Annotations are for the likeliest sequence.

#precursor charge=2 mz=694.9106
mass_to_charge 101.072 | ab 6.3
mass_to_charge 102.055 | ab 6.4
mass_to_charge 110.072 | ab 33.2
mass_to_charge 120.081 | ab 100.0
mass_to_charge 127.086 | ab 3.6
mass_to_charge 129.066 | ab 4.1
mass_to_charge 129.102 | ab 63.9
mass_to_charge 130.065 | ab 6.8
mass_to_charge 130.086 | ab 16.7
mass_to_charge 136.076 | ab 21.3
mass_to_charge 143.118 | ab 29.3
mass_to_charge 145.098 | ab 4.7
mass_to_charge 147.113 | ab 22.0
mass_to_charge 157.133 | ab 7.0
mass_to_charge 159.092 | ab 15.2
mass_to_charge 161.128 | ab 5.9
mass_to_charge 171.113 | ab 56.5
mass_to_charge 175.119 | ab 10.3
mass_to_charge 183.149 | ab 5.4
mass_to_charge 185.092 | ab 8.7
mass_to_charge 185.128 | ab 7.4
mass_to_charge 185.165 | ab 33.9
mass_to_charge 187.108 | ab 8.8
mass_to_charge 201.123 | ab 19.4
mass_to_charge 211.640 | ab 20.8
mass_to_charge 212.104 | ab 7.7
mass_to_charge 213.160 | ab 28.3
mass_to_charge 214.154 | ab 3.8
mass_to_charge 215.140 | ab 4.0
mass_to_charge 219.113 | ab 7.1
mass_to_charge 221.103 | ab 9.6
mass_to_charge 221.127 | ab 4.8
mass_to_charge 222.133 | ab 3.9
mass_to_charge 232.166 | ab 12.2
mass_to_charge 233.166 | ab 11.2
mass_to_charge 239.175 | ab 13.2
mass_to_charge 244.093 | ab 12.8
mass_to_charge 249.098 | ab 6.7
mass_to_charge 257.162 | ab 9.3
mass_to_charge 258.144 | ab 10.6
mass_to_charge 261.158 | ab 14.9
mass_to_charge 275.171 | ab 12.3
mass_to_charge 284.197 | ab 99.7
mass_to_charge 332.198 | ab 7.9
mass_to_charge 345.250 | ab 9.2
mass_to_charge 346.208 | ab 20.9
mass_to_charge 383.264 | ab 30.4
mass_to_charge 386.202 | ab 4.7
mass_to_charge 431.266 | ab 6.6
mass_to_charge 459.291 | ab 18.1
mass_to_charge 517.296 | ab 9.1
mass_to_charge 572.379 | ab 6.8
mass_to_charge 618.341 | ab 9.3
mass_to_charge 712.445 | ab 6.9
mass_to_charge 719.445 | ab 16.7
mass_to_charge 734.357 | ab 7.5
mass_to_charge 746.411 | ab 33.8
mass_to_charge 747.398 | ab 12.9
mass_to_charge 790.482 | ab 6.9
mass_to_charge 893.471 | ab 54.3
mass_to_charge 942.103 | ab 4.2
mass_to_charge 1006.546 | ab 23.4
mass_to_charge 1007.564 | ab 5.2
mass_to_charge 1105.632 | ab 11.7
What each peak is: none
Peptide matches: not identified
Measured neutral mass: 1387.807 Da

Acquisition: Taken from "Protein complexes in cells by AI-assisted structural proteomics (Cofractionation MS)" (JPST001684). Derived from Bacillus subtilis subsp. subtilis str. 168. The sample: strain: 168. Protease: trypsin. The measurements were made on Q Exactive.